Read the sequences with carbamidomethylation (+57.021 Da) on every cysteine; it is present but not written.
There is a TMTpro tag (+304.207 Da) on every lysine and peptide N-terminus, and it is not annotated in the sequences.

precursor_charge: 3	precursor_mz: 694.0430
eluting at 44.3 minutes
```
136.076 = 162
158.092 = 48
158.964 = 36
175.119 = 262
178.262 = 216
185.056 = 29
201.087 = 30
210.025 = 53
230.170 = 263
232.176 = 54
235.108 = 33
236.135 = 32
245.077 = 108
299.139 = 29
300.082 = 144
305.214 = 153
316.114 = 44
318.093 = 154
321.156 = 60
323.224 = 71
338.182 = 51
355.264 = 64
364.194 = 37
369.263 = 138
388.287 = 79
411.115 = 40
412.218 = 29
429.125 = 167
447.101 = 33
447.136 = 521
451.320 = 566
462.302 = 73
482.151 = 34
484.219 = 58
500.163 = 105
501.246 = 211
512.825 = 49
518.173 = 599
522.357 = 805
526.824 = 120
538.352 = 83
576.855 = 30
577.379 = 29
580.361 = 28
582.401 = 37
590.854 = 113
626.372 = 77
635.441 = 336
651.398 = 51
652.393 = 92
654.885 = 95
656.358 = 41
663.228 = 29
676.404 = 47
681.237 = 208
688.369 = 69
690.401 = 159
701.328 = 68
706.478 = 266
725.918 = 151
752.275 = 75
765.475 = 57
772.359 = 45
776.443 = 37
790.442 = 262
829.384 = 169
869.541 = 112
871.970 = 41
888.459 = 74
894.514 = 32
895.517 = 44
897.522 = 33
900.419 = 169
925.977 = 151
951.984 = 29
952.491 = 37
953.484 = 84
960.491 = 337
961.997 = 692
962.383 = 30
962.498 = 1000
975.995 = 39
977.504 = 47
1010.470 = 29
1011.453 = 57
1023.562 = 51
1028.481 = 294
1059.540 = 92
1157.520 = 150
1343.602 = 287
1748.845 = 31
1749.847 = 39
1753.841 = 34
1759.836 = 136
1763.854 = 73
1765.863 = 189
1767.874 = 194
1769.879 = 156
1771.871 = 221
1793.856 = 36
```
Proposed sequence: KWEQAGAAEYYR
Conf.: 99%
PTMs: only the fixed ones
Molecular formula: C83[13C]14H144N20[15N]4O26
Mass error: +1.8 ppm
Cleavages seen: 11 of 11
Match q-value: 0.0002
Measured neutral mass: 2079.107 Da
What each peak is:
136.076	imm Y
158.092	y1-NH3
175.119	y1
305.214	intact tag
321.156	y2-NH3
338.182	y2
369.263	b1++
462.302	b2++
484.219	y3-NH3
501.246	y3
526.824	b3++
590.854	b4++
626.372	b5++
654.885	b6++
688.369	precursor-NH3+++
690.401	b7++
701.328	y5
725.918	b8++
772.359	y6
790.442	b9++
829.384	y7
871.970	b10++
900.419	y8
1010.470	y9-H2O
1011.453	y9-NH3
1028.481	y9
1157.520	y10
1343.602	y11

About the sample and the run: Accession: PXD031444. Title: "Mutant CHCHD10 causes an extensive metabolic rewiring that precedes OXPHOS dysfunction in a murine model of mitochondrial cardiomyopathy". The sample comes from Mus musculus. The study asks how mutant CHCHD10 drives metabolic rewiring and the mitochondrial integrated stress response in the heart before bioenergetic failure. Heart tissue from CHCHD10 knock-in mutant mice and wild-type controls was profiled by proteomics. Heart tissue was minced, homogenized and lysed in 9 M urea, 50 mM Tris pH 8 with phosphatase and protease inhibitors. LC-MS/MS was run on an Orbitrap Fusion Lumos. The sample: material: heart. Protease for the digest: trypsin. Measured on Orbitrap Fusion Lumos (HCD).